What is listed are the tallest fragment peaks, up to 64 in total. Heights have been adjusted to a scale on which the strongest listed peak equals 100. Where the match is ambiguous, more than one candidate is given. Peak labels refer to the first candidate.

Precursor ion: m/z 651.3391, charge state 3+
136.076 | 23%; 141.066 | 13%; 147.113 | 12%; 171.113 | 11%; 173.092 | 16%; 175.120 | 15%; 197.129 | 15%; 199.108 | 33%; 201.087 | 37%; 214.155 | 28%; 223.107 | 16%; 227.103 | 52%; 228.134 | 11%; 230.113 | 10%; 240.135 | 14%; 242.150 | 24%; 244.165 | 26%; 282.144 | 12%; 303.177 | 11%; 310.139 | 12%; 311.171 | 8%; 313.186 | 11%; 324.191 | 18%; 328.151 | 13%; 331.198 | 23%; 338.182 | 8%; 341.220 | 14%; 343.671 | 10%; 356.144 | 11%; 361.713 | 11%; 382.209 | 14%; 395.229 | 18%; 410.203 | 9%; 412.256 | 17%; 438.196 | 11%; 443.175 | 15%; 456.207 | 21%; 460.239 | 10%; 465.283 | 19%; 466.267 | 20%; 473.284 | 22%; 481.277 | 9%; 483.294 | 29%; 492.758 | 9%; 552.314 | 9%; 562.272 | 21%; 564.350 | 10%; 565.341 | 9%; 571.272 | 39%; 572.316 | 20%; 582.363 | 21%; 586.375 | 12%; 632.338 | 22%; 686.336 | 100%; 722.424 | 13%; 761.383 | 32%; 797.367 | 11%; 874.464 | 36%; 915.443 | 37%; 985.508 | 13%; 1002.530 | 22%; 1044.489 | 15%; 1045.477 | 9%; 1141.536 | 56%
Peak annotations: 147.113 y1 +K; 244.165 y2 +P; 331.198 y3 +S; 460.239 y4 +E; 686.336 y6 +PE; 343.671 y6++; 915.443 y8 +TQ; 1044.489 y9 +E; 1141.536 y10 +P; 571.272 y10++; 242.150 b2 +QI; 341.220 b3 +V; 412.256 b4 +A; 483.294 b5 +A; 582.363 b6 +V; 313.186 y3-H2O; 797.367 y7-NH3; 562.272 y10-H2O++; 324.191 b3-NH3; 395.229 b4-NH3; 465.283 b5-H2O; 466.267 b5-NH3; 564.350 b6-H2O; 722.424 b8-H2O; 214.155 a2; 171.113 internal VA; 199.108 internal PE-CO; 227.103 internal PE; 230.113 internal TQ; 310.139 internal PET-H2O; 328.151 internal PET; 356.144 internal PEE; 443.175 internal PEES; 456.207 internal PETQ
Best hit: QIVAAVASAPETQPEESPK
Estimated confidence: very strong
Not ruled out: none
Modifications: none
Molecular formula: C84H138N22O31
Monoisotopic mass: 1950.9898 Da
Intensity explained: 62%
Protein: 32 kDa GBP (lec-2, Q20684)
Protein's organism: Caenorhabditis elegans
Observed mass: 1950.995 Da

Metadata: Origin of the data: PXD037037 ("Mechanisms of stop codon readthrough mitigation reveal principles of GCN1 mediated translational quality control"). The study's record names Caenorhabditis elegans and Homo sapiens. Peptides were produced with trypsin as the protease. Fragmentation: HCD; instrument: Q Exactive HF.